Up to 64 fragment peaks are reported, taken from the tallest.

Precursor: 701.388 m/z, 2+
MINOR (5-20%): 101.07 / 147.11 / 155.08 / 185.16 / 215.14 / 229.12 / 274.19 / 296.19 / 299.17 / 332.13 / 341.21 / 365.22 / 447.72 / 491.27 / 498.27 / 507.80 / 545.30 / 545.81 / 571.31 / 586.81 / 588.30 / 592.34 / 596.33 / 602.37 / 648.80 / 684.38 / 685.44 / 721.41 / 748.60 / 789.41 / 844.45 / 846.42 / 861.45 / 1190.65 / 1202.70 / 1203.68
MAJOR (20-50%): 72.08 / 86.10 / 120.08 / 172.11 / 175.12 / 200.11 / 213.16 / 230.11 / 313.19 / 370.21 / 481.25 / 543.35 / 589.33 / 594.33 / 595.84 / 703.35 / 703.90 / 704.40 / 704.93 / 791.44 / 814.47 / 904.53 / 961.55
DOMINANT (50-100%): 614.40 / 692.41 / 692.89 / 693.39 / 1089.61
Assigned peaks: 86.10 immonium L/I | 101.07 a1 | 120.08 immonium F | 147.11 y1 | 313.19 b3 | 365.22 y3 | 370.21 b4 | 481.25 b5-NH3 | 498.27 b5 | 545.30 y10 2+ | 592.34 y5 | 594.33 b6-NH3 | 692.89 precursor-NH3 2+ | 693.39 precursor-NH3 2+ M+1 | 791.44 y7 | 904.53 y8 | 1089.61 y10 | 1202.70 y11
Best match: QAIGQLAQNLFAK 99%
PTMs: none
Molecular formula: C63H104N18O18
Monoisotopic mass: 1400.7776 Da
Explained intensity: 34%
Backbone bonds with an ion: 8 of 12
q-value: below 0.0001
From protein: Arginine deiminase (arcA, Q88P52)
Location: 247-259
Precursor neutral mass: 1400.761 Da
Residues the ladder does not order: Q1-A2, A7-Q8, N9-L10, F11-A12
Probable second peptide in the scan: VLTQFEAAGLVVR (2+), giving 175.12 y1 | 274.19 y2 | 589.33 b5 | 614.40 y6 | 685.44 y7 | 789.41 b7 | 961.55 y9 | 1190.65 y11

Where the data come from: Species sampled: Pseudomonas putida KT2440. The protease here was trypsin. Acquired on 6550 iFunnel Q-TOF LC/MS.